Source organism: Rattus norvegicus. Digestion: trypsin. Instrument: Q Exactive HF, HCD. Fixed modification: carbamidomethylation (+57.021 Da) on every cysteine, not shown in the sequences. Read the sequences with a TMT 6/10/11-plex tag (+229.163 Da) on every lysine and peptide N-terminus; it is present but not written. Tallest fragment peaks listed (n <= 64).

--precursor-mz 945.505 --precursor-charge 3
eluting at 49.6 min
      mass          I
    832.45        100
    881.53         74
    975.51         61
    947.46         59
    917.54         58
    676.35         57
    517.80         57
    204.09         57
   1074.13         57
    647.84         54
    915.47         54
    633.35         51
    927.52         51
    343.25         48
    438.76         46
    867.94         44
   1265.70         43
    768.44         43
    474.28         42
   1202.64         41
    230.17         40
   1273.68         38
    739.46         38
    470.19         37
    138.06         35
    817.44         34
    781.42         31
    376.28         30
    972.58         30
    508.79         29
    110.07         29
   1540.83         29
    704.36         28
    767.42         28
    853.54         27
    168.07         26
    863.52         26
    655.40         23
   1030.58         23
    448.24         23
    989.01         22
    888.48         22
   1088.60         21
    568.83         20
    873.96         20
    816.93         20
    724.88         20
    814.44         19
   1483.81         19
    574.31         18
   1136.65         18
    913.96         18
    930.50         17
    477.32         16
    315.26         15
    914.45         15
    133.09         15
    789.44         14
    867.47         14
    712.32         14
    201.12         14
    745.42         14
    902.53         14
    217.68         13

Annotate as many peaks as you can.
704.36 → y6
817.44 → y7 +L
888.48 → y8 +A
975.51 → y9 +S
1088.60 → y10 +L
1202.64 → y11 +N
1273.68 → y12 +A
1483.81 → y14 +PI
1540.83 → y15 +G
343.25 → b1 +I
739.46 → b5
438.76 → b6^2 +H
474.28 → b7^2 +A
517.80 → b8^2 +S
647.84 → b10^2 +ME
676.35 → b11^2 +G
724.88 → b12^2 +P
781.42 → b13^2 +I
816.93 → b14^2 +A
873.96 → b15^2 +N
930.50 → b16^2 +L
508.79 → b8-H2O^2
574.31 → b9-H2O^2
315.26 → a1
110.07 → Imm-H
230.17 → whole tag

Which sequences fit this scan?
IPGLEHASMEGPIANLSALGTEELR
Confidence in the match: secure

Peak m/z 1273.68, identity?
The peak at m/z 1273.68 comes from y12, that is, the last 12 residues (ANLSALGTEELR), charge 1+.

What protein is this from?
Cilia- and flagella-associated protein 36 (Cfap36, Q4V8E4), residues 247 to 271.